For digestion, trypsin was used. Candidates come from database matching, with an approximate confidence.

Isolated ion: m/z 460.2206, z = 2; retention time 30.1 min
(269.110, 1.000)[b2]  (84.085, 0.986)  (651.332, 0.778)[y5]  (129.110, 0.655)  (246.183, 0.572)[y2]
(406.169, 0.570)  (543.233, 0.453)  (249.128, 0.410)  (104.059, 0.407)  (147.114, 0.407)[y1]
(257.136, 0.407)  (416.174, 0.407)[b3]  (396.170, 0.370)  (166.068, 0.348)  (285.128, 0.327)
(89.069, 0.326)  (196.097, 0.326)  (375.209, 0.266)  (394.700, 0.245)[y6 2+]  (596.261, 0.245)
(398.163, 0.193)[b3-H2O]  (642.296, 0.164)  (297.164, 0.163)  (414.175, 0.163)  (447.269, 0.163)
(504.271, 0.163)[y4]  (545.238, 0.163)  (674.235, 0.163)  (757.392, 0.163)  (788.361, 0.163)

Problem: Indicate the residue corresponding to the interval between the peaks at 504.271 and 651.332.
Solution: Peak-to-peak difference 147.061; matches phenylalanine (F), residue mass 147.068.

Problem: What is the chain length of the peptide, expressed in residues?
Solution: Length: 7 residues.

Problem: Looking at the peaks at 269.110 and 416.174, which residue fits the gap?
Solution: The match is phenylalanine (F): gap 147.064, residue mass 147.068.

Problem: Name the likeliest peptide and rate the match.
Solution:
* MHFEEVK 0.95

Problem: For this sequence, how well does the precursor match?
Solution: The theoretical m/z is 460.2207, which gives an error of -0.3 ppm.

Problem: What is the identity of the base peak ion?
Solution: Peak m/z 269.110 -> b2: the first 2 residues (MH), charge 1+.